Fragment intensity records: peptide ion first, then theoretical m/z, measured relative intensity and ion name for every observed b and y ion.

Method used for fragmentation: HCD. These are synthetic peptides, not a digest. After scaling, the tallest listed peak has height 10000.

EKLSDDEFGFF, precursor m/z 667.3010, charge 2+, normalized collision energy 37
166.086/10000[y1+] 258.145/900[b2+] 313.155/2600[y2+] 371.229/1000[b3+] 573.288/600[b5+] 688.315/600[b6+] 817.357/1200[b7+] 1021.447/1200[b9+]

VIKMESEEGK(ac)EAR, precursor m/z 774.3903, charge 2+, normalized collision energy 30
175.119/500[y1+] 213.160/600[b2+] 246.156/700[y2+] 341.255/200[b3+] 375.199/300[y3+] 472.295/1300[b4+] 601.338/500[b5+] 602.326/1400[y5+] 668.314/10000[y11++] 724.856/900[y12++]
731.368/900[y6+] 860.411/900[y7+] 947.443/3401[y8+] 1076.485/4600[y9+] 1207.526/6401[y10+] 1335.621/2000[y11+]

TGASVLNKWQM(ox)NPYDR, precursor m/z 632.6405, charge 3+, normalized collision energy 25
159.076/5898[b2+] 175.119/2300[y1+] 230.114/3201[b3+] 275.635/700[y4++] 290.146/900[y2+] 317.146/1200[b4+] 416.214/1400[b5+] 529.298/400[b6+] 550.262/10000[y4+] 627.290/3799[y9++]
673.830/500[b12++] 684.312/4900[y10++] 740.854/7900[y11++] 790.388/3301[y12++] 833.904/5801[y13++] 869.422/3501[y14++] 897.933/2000[y15++]

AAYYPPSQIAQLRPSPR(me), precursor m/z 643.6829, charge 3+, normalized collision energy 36
143.081/200[b2+] 189.135/300[y1+] 306.145/1500[b3+] 469.780/200[y8++] 526.322/300[y9++] 590.352/400[y10++] 633.867/1100[y11++] 682.394/4700[y12++] 730.920/10000[y13++] 812.452/1200[y14++]
893.984/300[y15++]

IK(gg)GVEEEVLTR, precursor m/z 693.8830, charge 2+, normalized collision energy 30
175.119/300[y1+] 276.167/300[y2+] 356.229/1000[b2+] 389.251/500[y3+] 413.251/300[b3+] 488.319/400[y4+] 512.319/300[b4+] 516.272/200[y9++] 617.362/500[y5+] 637.341/4099[y10++]
641.362/100[b5+] 746.404/900[y6+] 875.447/2100[y7+] 899.447/100[b7+] 974.515/900[y8+] 998.515/200[b8+] 1031.537/10000[y9+] 1111.599/100[b9+] 1273.675/300[y10+]